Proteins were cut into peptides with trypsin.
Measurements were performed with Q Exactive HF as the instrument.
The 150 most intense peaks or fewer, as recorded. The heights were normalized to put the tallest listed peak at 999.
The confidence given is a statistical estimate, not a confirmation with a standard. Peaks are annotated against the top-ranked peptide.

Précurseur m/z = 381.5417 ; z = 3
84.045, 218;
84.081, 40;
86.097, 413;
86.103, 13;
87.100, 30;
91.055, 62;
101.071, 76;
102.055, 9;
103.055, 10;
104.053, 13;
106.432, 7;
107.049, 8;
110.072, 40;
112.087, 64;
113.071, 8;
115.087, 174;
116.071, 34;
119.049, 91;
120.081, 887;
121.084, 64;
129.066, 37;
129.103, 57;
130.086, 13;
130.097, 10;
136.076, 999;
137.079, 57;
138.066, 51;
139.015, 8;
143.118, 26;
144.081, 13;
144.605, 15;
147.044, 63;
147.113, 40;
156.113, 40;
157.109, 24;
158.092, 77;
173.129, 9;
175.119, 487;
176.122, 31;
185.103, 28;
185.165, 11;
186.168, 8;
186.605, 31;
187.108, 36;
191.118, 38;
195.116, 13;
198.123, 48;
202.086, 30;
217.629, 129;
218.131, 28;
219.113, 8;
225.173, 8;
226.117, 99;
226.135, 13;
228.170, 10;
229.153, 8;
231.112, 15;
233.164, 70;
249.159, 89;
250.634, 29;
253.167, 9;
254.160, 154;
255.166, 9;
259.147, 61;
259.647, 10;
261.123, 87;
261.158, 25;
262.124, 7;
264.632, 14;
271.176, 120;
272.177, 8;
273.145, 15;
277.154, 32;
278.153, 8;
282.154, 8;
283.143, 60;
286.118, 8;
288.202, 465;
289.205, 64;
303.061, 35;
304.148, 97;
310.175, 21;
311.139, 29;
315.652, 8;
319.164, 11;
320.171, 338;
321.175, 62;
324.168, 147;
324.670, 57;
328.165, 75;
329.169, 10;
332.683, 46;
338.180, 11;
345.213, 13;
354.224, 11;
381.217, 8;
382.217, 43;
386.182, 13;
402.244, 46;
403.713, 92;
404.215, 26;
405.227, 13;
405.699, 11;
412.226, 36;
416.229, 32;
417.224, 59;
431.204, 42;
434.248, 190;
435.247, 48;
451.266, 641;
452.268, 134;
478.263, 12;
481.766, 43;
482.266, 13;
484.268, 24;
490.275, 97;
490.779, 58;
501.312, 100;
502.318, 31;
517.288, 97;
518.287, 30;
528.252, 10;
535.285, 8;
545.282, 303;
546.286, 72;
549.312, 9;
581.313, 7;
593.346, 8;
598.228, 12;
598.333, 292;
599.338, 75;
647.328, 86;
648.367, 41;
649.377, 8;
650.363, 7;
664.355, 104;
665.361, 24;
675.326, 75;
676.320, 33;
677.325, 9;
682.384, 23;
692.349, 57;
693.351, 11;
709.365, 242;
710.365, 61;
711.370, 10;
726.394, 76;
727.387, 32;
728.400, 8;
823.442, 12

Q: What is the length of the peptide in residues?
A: It contains 8 residues.

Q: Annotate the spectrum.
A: imm. Y = 136.076 | imm. F = 120.081 | y3 = 451.266 | y1 = 175.119 | y2 = 288.202 | imm. L/I = 86.097 | b2 = 320.171 | b4 = 545.282 | y4 = 598.333 | y5-NH3 = 709.365 | imm. Q-NH3 = 84.045 | int. RP = 254.160 | y3 iso1 = 452.268 | y2-NH3 = 271.176 | a5 = 664.355 | int. PQ = 226.117 | y7++ = 490.275 | a4 = 517.288 | y6-NH3++ = 403.713 | int. YL-CO = 249.159 | y1-NH3 = 158.092 | imm. Q = 101.071 | y5 = 726.394 | y4 iso1 = 599.338 | b5-NH3 = 675.326 | b4 iso1 = 546.286 | imm. F iso1 = 121.084 | imm. R-NH3 = 112.087 | y2 iso1 = 289.205 | b2 iso1 = 321.175 | y5-NH3 iso1 = 710.365 | int. FY-CO = 283.143 | b3 = 417.224 | y7++ iso1 = 490.779 | imm. Y iso1 = 137.079 | b5 = 692.349 | int. PQ-CO = 198.123 | int. RPQ = 382.217 | y7-NH3++ = 481.766 | y6++ = 412.226 | int. YL = 277.154 | y1 iso1 = 176.122 | a4 iso1 = 518.287 | imm. L/I iso1 = 87.100 | int. FY = 311.139 | y6-NH3++ iso1 = 404.215 | y1-H2O = 157.109 | a5 iso1 = 665.361 | b4++ = 273.145 | y2++ = 144.605 | b4-NH3++ = 264.632 | y7-NH3++ iso1 = 482.266 | y3++ = 226.135 | y6 = 823.442 | b5 iso1 = 693.351 | b4-NH3 = 528.252 | y5-NH3 iso2 = 711.370 | int. RP iso1 = 255.166 | y2-NH3 iso1 = 272.177 | y4-NH3 = 581.313

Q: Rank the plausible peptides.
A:
- YRPQFYLR [0.99]

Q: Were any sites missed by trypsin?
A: None.

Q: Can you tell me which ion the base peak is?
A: The peak at m/z 136.076 comes from imm. Y, that is, the immonium ion of tyrosine.

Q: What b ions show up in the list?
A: b2, b3, b4 and b5.